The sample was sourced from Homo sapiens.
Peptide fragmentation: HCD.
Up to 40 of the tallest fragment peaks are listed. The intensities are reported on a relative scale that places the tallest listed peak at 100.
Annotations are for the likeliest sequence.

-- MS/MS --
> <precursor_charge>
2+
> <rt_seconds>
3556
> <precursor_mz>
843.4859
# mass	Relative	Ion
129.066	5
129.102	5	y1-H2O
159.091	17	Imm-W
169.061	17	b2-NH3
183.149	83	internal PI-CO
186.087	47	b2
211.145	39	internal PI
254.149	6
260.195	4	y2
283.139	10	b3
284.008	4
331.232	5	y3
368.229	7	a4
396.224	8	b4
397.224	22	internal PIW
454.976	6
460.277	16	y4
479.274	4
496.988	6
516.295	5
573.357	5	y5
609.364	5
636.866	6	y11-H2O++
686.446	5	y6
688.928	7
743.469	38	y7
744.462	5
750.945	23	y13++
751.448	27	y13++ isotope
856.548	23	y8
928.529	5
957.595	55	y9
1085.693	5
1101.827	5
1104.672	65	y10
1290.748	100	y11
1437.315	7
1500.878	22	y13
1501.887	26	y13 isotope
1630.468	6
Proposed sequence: GQPIWFTLGILEALK
Confidence in the match: 0.99
Other possibilities: nothing close
Mods: none; Monoisotopic mass: 1684.9552 Da; Precursor error: +1.2 ppm; Backbone bonds with an ion: 12 of 14; Source protein: Peptidyl-prolyl cis-trans isomerase FKBP14 (FKBP14, Q9NWM8); Precursor neutral mass: 1684.957 Da